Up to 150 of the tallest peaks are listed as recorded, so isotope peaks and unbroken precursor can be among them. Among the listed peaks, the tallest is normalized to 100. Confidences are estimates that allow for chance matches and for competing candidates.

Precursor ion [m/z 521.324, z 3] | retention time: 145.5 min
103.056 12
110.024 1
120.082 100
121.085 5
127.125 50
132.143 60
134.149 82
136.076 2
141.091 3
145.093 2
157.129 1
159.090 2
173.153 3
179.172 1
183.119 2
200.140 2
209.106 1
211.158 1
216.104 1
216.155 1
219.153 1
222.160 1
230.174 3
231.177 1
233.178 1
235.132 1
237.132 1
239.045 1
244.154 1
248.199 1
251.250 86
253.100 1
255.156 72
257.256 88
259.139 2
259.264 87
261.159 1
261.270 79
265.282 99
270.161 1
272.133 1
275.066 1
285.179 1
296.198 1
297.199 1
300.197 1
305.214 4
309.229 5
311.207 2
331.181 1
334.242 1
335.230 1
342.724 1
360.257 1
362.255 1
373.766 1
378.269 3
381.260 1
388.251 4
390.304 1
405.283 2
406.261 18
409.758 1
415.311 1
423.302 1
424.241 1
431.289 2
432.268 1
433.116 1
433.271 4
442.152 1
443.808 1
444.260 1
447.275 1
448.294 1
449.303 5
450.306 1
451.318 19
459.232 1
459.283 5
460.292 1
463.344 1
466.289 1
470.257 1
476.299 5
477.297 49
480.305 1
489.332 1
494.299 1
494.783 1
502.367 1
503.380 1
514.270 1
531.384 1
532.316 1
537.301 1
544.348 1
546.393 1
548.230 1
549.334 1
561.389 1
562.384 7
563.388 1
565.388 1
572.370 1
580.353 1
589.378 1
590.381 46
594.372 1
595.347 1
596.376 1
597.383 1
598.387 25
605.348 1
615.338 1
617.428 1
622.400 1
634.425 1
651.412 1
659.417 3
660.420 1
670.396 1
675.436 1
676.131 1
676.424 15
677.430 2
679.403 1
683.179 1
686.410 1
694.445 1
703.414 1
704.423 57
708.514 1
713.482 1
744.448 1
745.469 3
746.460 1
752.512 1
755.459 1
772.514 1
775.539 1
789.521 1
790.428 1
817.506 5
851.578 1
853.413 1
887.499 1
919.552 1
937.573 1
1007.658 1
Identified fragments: 451.32: y1 +K(+304.21) | 598.39: y2 +F | 406.26: b1 +(+304.21)-T | 477.30: b2 +A | 590.38: b3 +L | 704.42: b4 +N | 817.51: b5 +L | 459.28: b2-H2O | 572.37: b3-H2O | 686.41: b4-H2O | 378.27: a1 | 449.30: a2 | 562.38: a3 | 676.42: a4 | 120.08: immonium F | 305.21: whole tag | 127.13: reporter | 132.14: reporter | 134.15: reporter | 121.09: immonium F M+1 | 450.31: a2 M+1 | 563.39: a3 M+1 | 677.43: a4 M+1
ID: (+304.21)-TALNLFFK(+304.21)
Match confidence: 0.99
Other possibilities: none
Modified residues: a TMTpro tag on the N-terminus and a TMTpro tag on K8; Chemical formula: C63[13C]14H122N12[15N]4O17; Explained intensity: 47%; Bond coverage: 7 of 7; Protein: Coatomer subunit alpha (Copa, G3H7Y0); Taxon: Cricetulus griseus; Measured neutral mass: 1560.950 Da; Stretches of unproven order: none

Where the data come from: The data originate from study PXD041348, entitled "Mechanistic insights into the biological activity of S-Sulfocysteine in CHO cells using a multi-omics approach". The sample was obtained from Cricetulus griseus. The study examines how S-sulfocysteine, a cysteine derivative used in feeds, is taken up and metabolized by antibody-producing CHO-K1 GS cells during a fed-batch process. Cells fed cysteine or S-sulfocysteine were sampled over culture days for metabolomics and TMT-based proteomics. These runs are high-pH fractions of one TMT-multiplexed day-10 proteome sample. Protein cleavage by trypsin. Measured on timsTOF Pro.